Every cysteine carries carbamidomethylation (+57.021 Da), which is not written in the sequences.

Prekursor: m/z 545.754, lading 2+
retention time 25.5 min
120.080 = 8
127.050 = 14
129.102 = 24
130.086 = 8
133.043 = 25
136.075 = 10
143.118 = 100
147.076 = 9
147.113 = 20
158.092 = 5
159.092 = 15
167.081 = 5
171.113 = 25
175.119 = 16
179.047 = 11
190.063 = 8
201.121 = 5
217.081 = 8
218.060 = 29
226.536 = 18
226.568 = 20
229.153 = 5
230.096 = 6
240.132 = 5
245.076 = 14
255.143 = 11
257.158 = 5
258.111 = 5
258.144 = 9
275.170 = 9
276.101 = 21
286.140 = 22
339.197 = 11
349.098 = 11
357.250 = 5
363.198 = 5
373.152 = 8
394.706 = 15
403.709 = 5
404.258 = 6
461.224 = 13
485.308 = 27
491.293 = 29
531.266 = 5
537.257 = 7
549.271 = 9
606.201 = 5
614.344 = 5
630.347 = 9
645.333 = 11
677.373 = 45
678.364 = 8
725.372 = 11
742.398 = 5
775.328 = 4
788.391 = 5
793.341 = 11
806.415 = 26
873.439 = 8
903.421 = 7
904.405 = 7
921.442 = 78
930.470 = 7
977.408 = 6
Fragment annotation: 147.113 is y(1) +K, 275.170 is y(2) +Q, 485.308 is y(4) +PL, 614.344 is y(5) +E, 742.398 is y(6) +Q, 873.439 is y(7) +M, 930.470 is y(8) +G, 218.060 is b(2) +CG, 349.098 is b(3) +M, 606.201 is b(5) +QE, 129.102 is y(1)-H2O, 130.086 is y(1)-NH3, 257.158 is y(2)-H2O, 258.144 is y(2)-NH3, 725.372 is y(6)-NH3, 363.198 is y(6)-NH3 2+, 133.043 is a(1), 190.063 is a(2)
What it could be:
- CGMQEPLQK 99%
Mods: only the fixed ones
Calculated monoisotopic mass: 1089.4947 Da
Backbone bonds with an ion: 7 of 8
Protein: DUF3798 domain-containing protein (CBS1_05965, A0ABX5QSL4)
Protein positions: 228-236
Order not fixed by the main ion series: P6-L7

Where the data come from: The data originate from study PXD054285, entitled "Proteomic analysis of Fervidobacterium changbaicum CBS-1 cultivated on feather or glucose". Sample: Fervidobacterium changbaicum. Experimental condition: strain: CBS-1; genome: CP026721. Protease: trypsin. Data acquired on Orbitrap Exploris 480.